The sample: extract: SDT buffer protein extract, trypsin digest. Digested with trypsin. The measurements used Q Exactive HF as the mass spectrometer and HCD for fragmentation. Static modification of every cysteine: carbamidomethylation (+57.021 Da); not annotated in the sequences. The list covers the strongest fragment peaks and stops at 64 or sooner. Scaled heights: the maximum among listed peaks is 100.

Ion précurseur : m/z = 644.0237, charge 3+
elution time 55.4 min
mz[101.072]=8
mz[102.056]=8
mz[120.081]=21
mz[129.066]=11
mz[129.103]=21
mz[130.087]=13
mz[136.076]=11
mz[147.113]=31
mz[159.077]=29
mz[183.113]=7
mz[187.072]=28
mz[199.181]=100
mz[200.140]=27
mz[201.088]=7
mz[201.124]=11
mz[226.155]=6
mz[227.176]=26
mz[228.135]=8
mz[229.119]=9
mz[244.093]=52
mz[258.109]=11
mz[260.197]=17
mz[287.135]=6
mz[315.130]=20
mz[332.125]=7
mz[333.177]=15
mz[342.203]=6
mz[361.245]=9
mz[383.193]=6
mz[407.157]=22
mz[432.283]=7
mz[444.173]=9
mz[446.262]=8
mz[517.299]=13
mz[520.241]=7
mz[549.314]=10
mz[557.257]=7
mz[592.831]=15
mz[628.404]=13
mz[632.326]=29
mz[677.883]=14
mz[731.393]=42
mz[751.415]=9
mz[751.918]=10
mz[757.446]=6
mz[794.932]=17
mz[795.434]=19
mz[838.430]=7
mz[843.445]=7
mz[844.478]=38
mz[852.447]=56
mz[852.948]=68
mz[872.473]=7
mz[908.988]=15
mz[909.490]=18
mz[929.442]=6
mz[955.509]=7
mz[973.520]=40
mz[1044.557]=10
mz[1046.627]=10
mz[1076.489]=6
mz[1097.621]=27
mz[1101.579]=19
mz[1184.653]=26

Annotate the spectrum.
102.056	immonium E
120.081	immonium F
129.103	y1-H2O
130.087	y1-NH3
147.113	y1
199.181	a2
227.176	b2
260.197	y2
342.203	b3
361.245	y3
407.157	int. DSFG
432.283	y4
549.314	y10 2+
592.831	y11 2+
628.404	y6
677.883	y13 2+
751.415	y14 2+
751.918	y14 2+ 13C
757.446	y7
794.932	y15 2+
795.434	y15 2+ 13C
843.445	y16-H2O 2+
852.447	y16 2+
852.948	y16 2+ 13C
872.473	y8
908.988	y17 2+
909.490	y17 2+ 13C
1097.621	y10
1184.653	y11

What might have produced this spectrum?
LLDSFGISPKDEPVATIK
Confidence: 99%

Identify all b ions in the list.
b2 and b3.

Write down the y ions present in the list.
y1, y2, y3, y4, y6, y7, y8, y10, y11, y13, y14, y15, y16 and y17.

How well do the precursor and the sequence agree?
m/z (calc) = 644.0226; error = +1.7 ppm.